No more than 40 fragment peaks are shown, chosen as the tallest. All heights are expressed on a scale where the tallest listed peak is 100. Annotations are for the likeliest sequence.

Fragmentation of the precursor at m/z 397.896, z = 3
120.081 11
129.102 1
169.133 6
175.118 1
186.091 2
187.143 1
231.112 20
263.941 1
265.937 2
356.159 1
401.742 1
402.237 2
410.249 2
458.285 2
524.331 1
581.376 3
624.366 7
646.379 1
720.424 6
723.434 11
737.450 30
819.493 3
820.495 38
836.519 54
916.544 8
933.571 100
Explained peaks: 933.57: y8 | 836.52: y7 | 737.45: y6 | 231.11: a2 | 120.08: immonium F | 916.54: y8-17 | 720.42: y6-17 | 819.49: y7-17 | 410.25: y7-17^2 | 646.38: int PVGRVH | 524.33: y4 | 356.16: b3
Top hit: [Gln->pyro-Glu]-QFPVGRVHRL (90%)
Modifications: cyclisation to pyroglutamate on the N-terminus
Theoretical neutral mass: 1190.6673 Da
Explained intensity: 75%
Backbone bonds with an ion: 4 of 9
Neutral mass: 1190.666 Da
Order not fixed by the main ion series: Q1-F2, G5-R6, V7-L10

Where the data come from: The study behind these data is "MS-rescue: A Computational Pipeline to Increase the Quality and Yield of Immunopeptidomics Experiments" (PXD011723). The biological material was derived from Homo sapiens. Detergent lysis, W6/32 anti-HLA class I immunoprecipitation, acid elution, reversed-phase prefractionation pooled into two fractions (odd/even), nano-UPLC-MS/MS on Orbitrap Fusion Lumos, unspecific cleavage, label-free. Conditions of this sample: strain: Jurkat; material: cells; health: T-cell acute lymphoblastic leukemia; treatment: lysis with sodium deoxycholate; dose: 0.25% (w/v); extract: HLA class I immunoprecipitation (W6/32); fraction: pooled even fractions. Note that the peptides were measured with no protease digestion. The experiment used Orbitrap Fusion Lumos as its mass spectrometer.